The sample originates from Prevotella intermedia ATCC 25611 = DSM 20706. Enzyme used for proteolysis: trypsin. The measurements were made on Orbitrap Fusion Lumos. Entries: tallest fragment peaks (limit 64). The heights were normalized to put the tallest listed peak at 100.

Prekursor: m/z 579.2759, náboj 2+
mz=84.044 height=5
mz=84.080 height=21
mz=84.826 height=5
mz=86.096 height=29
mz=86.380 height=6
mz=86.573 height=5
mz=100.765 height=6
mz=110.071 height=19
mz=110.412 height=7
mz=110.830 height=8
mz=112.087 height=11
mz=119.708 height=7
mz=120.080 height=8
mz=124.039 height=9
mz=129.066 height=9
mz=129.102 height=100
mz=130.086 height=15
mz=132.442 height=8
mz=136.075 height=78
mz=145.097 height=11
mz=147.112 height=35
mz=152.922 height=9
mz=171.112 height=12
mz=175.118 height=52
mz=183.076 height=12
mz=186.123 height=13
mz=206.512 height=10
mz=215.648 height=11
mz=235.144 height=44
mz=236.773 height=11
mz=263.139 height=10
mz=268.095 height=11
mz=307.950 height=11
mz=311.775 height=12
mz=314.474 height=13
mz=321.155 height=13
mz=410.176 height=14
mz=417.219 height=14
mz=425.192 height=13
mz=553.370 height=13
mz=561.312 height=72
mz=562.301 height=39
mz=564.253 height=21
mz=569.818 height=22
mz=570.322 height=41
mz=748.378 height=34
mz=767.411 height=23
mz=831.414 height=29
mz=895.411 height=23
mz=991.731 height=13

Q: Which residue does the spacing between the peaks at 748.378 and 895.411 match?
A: Subtraction gives 147.033, which matches the residue mass of methionine (M) with oxidation (147.035).

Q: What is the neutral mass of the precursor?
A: Computed: 1156.537 Da. Method: (m/z − 1.00728) × 2.

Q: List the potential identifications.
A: YVM[Oxidation]ALM[Oxidation]NGAR
How sure: confident

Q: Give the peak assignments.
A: 175.118 y1; 417.219 y4; 564.253 y5; 748.378 y7; 895.411 y8; 263.139 b2; 410.176 b3; 831.414 y8-CH4SO; 235.144 a2; 86.096 imm L/I; 112.087 imm R-NH3; 136.075 imm Y

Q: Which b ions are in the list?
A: b2 and b3.

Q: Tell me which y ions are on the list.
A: y1, y4, y5, y7 and y8.

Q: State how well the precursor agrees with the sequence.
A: With a calculated m/z of 579.2757, the error comes to +0.3 ppm.

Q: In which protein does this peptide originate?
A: Acyl-CoA dehydrogenase (CUC04_00660, A0A2G9IE82), residues 284 to 293 (other genes whose proteins hold it: 11).